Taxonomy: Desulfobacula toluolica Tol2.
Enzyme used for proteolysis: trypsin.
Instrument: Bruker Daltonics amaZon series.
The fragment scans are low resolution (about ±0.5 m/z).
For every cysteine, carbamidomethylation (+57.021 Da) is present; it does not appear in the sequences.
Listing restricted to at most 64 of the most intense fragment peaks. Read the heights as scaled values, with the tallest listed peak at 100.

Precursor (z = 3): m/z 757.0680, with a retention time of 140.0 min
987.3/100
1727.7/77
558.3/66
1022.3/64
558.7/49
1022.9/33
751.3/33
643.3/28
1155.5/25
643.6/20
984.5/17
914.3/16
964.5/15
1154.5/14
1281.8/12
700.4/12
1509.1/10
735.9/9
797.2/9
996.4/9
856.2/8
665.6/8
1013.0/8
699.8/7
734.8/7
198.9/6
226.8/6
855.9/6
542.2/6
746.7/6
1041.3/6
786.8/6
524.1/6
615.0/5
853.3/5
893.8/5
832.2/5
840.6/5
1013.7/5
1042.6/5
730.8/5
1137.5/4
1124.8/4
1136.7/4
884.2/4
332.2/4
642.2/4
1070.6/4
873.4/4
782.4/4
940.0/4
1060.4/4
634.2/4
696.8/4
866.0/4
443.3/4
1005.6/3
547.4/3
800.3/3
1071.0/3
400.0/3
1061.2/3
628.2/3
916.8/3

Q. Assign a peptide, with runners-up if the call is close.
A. ILDTVEEAIGIKPGETDLDLK (very strong, 99%)

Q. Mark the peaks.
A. {"443.3": "b4", "524.1": "b5-H2O", "542.2": "b5", "558.3": "y10++", "615.0": "y11++", "634.2": "y12-H2O++", "643.3": "y12++ or y18+++", "699.8": "y13++", "735.9": "y14++", "751.3": "p-H2O+++", "800.3": "b7", "853.3": "b8-H2O", "914.3": "y17++", "964.5": "y18++", "984.5": "b9", "987.3": "y9", "996.4": "b19-H2O++", "1005.6": "b19++", "1013.0": "y19-H2O++", "1022.3": "y19++", "1041.3": "b10", "1154.5": "b11", "1727.7": "y16"}

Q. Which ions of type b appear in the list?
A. b4, b5, b7, b9, b10, b11 and b19.